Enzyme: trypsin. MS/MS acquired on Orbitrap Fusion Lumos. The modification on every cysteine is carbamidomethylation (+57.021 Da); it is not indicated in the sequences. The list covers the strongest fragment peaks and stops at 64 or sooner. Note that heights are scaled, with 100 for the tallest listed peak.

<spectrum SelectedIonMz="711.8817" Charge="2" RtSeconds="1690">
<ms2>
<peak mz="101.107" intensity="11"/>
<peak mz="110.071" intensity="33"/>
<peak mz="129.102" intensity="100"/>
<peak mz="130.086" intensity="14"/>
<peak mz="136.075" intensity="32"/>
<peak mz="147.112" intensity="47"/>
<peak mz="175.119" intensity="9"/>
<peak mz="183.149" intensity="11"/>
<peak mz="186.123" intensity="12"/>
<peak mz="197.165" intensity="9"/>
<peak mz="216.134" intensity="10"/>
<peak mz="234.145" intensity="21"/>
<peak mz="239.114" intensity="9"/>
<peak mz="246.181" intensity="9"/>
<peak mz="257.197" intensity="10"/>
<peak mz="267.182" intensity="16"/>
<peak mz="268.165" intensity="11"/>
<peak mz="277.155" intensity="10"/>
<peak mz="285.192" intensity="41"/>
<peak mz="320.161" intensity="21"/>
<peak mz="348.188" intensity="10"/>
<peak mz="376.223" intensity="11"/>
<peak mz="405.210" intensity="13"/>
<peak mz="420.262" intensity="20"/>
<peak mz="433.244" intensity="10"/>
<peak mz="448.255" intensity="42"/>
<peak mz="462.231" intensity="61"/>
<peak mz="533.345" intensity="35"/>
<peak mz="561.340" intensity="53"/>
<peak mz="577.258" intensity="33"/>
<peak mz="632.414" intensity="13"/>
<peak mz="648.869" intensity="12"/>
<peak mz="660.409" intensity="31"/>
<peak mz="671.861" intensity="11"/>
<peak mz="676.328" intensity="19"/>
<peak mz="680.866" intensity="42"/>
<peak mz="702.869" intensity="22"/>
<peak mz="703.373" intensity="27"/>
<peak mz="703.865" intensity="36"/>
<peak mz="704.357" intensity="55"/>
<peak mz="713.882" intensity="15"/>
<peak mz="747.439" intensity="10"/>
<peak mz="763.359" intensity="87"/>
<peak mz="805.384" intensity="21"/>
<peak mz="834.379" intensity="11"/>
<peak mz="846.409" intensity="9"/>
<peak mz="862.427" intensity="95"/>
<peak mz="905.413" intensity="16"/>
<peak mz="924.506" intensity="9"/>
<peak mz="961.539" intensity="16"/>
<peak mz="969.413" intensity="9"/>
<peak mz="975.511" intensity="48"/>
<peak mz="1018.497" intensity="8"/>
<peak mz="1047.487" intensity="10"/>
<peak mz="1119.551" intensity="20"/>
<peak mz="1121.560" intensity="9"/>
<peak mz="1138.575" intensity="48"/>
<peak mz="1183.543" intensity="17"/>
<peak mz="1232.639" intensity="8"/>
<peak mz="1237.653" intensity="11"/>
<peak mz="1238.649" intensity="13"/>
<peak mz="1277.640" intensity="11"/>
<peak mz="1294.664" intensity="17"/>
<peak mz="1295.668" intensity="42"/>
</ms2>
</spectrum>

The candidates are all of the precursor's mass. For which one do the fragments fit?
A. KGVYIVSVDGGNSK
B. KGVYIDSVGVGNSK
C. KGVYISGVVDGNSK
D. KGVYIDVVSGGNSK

The peptide is KGVYIVSVDGGNSK (A). Matched ions (b and y): 20 for A, 13 for B, 13 for C and 15 for D.

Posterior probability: 0.99
Labelled peaks:
a1 101.107
y1-18 129.102
y1-17 130.086
immonium Y 136.075
y1 147.112
b2 186.123
y2-18 216.134
y2 234.145
a3 257.197
b3-18 267.182
b3-17 268.165
internal YI 277.155
b3 285.192
internal GVY 320.161
y3 348.188
internal VYI 376.223
y4 405.210
a4 420.262
internal GVYI 433.244
b4 448.255
y5 462.231
a5 533.345
b5 561.340
y6 577.258
a6 632.414
b6 660.409
y7 676.328
p-17^2 703.373
b7 747.439
y8 763.359
y9 862.427
b9 961.539
y10 975.511
y11 1138.575
y12 1237.653
y12+i 1238.649
y13-17 1277.640
y13 1294.664